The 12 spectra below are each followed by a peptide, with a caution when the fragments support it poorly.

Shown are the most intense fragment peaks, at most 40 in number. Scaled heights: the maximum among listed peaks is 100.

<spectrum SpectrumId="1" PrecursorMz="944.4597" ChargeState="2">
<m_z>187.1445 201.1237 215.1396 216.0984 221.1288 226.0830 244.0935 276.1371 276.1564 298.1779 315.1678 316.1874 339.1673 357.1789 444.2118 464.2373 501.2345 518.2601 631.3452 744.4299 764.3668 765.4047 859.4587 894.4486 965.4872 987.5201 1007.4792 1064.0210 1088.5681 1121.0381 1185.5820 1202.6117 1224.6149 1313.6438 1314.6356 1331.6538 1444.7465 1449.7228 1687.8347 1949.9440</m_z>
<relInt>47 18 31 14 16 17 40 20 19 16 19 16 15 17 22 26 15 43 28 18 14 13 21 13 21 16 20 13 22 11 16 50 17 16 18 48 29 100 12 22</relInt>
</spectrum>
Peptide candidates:
- TVNELENTQDLLNQEK - 90%
Identified fragments:
201.1237  b2+
216.0984  int. NT
226.0830  int. NE-H2O
244.0935  int. NE
276.1564  y2+
315.1678  b3+
339.1673  int. NEL-H2O
357.1789  int. NEL
444.2118  b4+
501.2345  y4-NH3+
518.2601  y4+
631.3452  y5+
744.4299  y6+
859.4587  y7+
987.5201  y8+
1088.5681  y9+
1185.5820  y10-NH3+
1202.6117  y10+
1313.6438  y11-H2O+
1314.6356  y11-NH3+
1331.6538  y11+
1444.7465  y12+
1687.8347  y14+

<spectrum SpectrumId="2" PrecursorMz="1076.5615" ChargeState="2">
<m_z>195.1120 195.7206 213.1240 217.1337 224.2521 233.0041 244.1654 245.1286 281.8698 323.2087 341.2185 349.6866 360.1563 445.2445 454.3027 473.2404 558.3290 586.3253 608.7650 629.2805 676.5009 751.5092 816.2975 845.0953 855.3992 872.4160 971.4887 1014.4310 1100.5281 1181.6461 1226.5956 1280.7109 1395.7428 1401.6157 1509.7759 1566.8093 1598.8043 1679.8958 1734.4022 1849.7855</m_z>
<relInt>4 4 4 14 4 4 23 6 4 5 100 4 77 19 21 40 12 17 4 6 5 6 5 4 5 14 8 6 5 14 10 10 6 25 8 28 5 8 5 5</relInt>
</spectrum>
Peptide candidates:
- PFDLLGNDVEDADVVVLPPK - 99%
Identified fragments:
195.1120  int. PP
217.1337  a2+
244.1654  y2+
245.1286  b2+
323.2087  y3-H2O+
341.2185  y3+
360.1563  b3+
445.2445  a4+
454.3027  y4+
473.2404  b4+
558.3290  a5+
586.3253  b5+
751.5092  y7+
872.4160  b8+
971.4887  b9+
1100.5281  b10+
1181.6461  y11+
1280.7109  y12+
1395.7428  y13+
1401.6157  b13+
1509.7759  y14+
1566.8093  y15+
1679.8958  y16+

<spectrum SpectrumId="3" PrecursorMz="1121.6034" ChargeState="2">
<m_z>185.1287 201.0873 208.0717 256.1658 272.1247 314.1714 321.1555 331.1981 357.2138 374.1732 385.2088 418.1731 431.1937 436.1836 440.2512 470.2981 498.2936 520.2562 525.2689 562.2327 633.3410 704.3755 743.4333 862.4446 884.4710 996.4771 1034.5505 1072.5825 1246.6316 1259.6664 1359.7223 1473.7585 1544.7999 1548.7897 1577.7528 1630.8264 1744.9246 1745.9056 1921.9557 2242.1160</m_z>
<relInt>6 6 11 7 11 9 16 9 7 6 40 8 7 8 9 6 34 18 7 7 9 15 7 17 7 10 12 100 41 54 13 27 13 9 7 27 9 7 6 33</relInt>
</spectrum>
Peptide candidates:
- IAAEILSADVWPISAAIMQNK as its M+1 isotope - 99%
Identified fragments:
185.1287  b2+
201.0873  int. AE
256.1658  b3+
272.1247  int. AAE
314.1714  int. AEI
357.2138  a4+
385.2088  b4+
440.2512  int. PISAA
470.2981  a5+
498.2936  b5+
520.2562  y4+
633.3410  y5+
704.3755  y6+
862.4446  y8+
884.4710  b9+
1072.5825  y10+
1630.8264  y15+

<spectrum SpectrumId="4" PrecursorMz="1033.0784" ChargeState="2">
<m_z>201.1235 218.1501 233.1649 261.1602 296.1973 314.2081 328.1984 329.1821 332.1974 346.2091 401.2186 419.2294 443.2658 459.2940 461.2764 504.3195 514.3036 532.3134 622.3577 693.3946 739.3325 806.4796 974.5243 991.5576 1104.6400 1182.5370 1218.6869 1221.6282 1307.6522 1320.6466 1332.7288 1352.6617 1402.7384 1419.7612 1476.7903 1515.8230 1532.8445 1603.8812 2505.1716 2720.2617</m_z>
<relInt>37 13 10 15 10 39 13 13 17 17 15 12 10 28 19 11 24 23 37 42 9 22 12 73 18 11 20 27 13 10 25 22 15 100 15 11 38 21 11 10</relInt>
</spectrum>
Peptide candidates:
- SLLFAISNNIGQIAYLQAK as its M+1 isotope - 99%
Identified fragments:
201.1235  b2+
218.1501  y2+
233.1649  int. LF-CO
261.1602  int. LF
296.1973  b3-H2O+
314.2081  b3+
328.1984  y3-H2O+
329.1821  y3-NH3+
332.1974  int. LFA
346.2091  y3+
419.2294  int. FAIS
443.2658  b4-H2O+
459.2940  y4+
461.2764  b4+
504.3195  a5+
514.3036  b5-H2O+
532.3134  b5+
622.3577  y5+
693.3946  y6+
806.4796  y7+
974.5243  y9-NH3+
991.5576  y9+
1104.6400  y10+
1218.6869  y11+
1332.7288  y12+
1402.7384  y13-NH3+
1419.7612  y13+
1515.8230  y14-NH3+
1532.8445  y14+
1603.8812  y15+

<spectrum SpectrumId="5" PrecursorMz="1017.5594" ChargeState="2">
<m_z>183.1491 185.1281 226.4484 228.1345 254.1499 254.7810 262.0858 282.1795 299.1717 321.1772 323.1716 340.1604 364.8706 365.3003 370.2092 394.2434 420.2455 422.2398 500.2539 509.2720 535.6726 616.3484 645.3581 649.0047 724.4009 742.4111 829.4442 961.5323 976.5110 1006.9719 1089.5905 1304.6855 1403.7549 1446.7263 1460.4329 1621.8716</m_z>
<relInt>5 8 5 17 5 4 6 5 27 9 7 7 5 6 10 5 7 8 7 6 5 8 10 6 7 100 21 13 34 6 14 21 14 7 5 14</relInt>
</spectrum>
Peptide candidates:
- LNAIAFVNTIFSPPQVSSK as its M+1 isotope - 99%
Identified fragments:
185.1281  int. AI
228.1345  b2+
299.1717  b3+
321.1772  y3+
323.1716  int. PPQ
370.2092  int. NAIA
394.2434  b4-H2O+
420.2455  y4+
422.2398  int. PPQV
509.2720  int. PPQVS
645.3581  y6+
724.4009  y7-H2O+
742.4111  y7+
829.4442  y8+
976.5110  y9+
1089.5905  y10+
1304.6855  y12+
1403.7549  y13+
1621.8716  y15+

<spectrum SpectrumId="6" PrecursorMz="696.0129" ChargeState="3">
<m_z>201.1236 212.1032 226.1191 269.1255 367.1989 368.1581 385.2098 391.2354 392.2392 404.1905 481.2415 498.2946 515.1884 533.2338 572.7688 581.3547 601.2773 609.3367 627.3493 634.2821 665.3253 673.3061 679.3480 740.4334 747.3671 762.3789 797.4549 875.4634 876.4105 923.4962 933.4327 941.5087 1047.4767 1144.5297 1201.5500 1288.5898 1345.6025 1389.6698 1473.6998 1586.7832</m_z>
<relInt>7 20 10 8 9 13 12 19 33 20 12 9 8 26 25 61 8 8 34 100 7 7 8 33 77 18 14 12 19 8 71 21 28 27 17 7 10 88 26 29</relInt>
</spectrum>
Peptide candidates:
- KNPSSIIGSGPNGEITENDR as its M+1 isotope - 99%
Identified fragments:
201.1236  int. SI
212.1032  int. NP
226.1191  b2-NH3+
269.1255  int. GPN
385.2098  int. PSSI
404.1905  y3+
498.2946  int. PSSII
533.2338  y4+
572.7688  y10++
601.2773  y11++
609.3367  b6-H2O+
627.3493  b6+
634.2821  y5+
673.3061  y13++
740.4334  b7+
747.3671  y6+
797.4549  b8+
876.4105  y7+
923.4962  b10-H2O+
933.4327  y8+
941.5087  b10+
1047.4767  y9+
1144.5297  y10+
1201.5500  y11+
1288.5898  y12+
1345.6025  y13+

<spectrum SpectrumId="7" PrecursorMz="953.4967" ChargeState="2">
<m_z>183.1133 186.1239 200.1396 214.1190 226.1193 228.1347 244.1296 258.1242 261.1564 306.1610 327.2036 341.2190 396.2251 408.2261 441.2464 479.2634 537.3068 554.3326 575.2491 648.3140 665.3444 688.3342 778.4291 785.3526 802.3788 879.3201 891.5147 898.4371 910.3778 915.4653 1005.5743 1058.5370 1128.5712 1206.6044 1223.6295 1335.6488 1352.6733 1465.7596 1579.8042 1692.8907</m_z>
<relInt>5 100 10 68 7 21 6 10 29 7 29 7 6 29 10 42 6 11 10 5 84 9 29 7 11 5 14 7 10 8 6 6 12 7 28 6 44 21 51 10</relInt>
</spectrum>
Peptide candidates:
- NVINLEW(+31.99)NLIWAFNK - 90%
Identified fragments:
186.1239  a2+
200.1396  int. IN-CO
214.1190  b2+
228.1347  int. IN
244.1296  y2-NH3+
258.1242  int. WA
261.1564  y2+
327.2036  b3+
341.2190  int. INL
408.2261  y3+
441.2464  b4+
479.2634  y4+
537.3068  b5-NH3+
554.3326  b5+
575.2491  int. NLEW(+31.99)
648.3140  y5-NH3+
665.3444  y5+
778.4291  y6+
891.5147  y7+
1128.5712  b9+
1206.6044  y9-NH3+
1223.6295  y9+
1335.6488  y10-NH3+
1352.6733  y10+
1465.7596  y11+
1579.8042  y12+
1692.8907  y13+

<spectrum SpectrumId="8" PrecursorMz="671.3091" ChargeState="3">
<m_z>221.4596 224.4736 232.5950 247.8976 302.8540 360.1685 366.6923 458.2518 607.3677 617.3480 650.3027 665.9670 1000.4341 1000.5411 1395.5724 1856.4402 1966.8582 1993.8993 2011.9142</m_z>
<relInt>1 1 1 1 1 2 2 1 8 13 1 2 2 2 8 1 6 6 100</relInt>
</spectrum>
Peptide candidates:
- LMKIMDVQQQQEAM(+15.99)SSE - 55%
Identified fragments:
366.6923  b6++
617.3480  b5+
1395.5724  y12+
2011.9142  precursor+

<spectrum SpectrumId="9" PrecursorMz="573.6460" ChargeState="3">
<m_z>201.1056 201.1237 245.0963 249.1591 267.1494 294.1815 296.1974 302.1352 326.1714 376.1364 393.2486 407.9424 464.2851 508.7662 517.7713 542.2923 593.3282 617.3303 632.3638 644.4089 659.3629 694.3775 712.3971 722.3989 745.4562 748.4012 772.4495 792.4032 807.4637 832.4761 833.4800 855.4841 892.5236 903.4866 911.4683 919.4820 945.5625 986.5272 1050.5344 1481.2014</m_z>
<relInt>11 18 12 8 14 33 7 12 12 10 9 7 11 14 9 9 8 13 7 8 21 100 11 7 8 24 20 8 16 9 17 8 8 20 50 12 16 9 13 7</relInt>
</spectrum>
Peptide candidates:
- FFKPLDYITEAVFK as its M+1 isotope - 99%
Identified fragments:
267.1494  a2+
294.1815  y2+
302.1352  int. TEA
326.1714  int. PLD
393.2486  y3+
464.2851  y4+
593.3282  y5+
694.3775  y6+
712.3971  y12++
748.4012  b6+
807.4637  y7+
911.4683  b7+

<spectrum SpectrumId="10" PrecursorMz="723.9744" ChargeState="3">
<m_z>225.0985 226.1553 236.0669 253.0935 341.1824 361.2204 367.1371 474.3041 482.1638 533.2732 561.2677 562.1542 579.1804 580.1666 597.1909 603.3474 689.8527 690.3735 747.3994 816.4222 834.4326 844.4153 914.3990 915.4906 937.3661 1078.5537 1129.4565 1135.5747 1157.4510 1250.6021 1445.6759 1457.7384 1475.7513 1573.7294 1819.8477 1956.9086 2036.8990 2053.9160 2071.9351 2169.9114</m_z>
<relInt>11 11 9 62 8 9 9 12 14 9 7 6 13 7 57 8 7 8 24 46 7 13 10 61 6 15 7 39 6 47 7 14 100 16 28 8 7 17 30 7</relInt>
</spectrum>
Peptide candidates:
- DHNDDPKDGYVS(+79.97)GSEISVR - 98%
Identified fragments:
225.0985  a2+
226.1553  int. PK
253.0935  b2+
341.1824  int. DPK
361.2204  y3+
367.1371  b3+
474.3041  y4+
482.1638  b4+
561.2677  int. PKDGY
579.1804  b5-H2O+
580.1666  b5-NH3+
597.1909  b5+
603.3474  y5+
689.8527  y13-H3PO4++
690.3735  y6+
747.3994  y7+
816.4222  y8-H3PO4+
914.3990  y8+
915.4906  y9-H3PO4+
937.3661  b8+
1078.5537  y10-H3PO4+
1129.4565  a10+
1135.5747  y11-H3PO4+
1157.4510  b10+
1250.6021  y12-H3PO4+
1475.7513  y14-H3PO4+
1573.7294  y14+
1819.8477  y17-H3PO4+
1956.9086  y18-H3PO4+
2169.9114  precursor+

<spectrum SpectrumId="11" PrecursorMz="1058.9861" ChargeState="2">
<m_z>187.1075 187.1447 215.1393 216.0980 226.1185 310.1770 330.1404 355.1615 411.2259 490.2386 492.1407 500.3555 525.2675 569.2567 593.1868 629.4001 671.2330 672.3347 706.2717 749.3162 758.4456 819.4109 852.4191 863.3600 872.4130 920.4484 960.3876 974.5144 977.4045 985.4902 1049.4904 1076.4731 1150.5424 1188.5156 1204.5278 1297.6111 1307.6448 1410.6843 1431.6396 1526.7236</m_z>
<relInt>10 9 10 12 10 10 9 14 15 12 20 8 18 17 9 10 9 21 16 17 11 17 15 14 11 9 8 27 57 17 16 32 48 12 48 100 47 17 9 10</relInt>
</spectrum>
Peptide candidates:
- LTM(+15.99)DNDIFTETFFNTYK as its M+1 isotope - 99%
Identified fragments:
187.1447  a2+
215.1393  b2+
310.1770  y2+
411.2259  y3+
492.1407  int. M(+15.99)DND
525.2675  y4+
672.3347  y5+
706.2717  b6+
819.4109  y6+
920.4484  y7+
1049.4904  y8+
1150.5424  y9+
1297.6111  y10+
1410.6843  y11+

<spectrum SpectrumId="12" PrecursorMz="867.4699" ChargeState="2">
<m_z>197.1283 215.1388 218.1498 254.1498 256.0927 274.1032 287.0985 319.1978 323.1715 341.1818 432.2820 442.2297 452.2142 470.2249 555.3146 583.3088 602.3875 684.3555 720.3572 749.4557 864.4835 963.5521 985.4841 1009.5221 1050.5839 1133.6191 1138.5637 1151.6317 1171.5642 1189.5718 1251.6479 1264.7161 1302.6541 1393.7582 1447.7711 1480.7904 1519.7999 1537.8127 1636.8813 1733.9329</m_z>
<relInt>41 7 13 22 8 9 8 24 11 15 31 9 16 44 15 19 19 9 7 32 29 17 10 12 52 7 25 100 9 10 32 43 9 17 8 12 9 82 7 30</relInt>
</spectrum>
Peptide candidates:
- PVGSEITSVDFGILTAK - 99%
Identified fragments:
197.1283  b2+
215.1388  int. IT
218.1498  y2+
254.1498  b3+
256.0927  int. GSE-H2O
274.1032  int. GSE
319.1978  y3+
323.1715  b4-H2O+
341.1818  b4+
432.2820  y4+
442.2297  a5+
452.2142  b5-H2O+
470.2249  b5+
555.3146  a6+
583.3088  b6+
602.3875  y6+
684.3555  b7+
749.4557  y7+
864.4835  y8+
963.5521  y9+
985.4841  b10+
1050.5839  y10+
1133.6191  y11-H2O+
1151.6317  y11+
1171.5642  b12-H2O+
1189.5718  b12+
1264.7161  y12+
1302.6541  b13+
1393.7582  y13+
1480.7904  y14+
1519.7999  y15-H2O+
1537.8127  y15+
1636.8813  y16+
1733.9329  precursor+

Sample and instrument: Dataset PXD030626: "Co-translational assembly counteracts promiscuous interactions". The sample derives from Saccharomyces cerevisiae. The peptides come from proteins digested with trypsin. The instrument in this experiment was Orbitrap Fusion Lumos. Peaks come from MaxQuant's processed lists, in which most multiply charged fragments are given as 1+.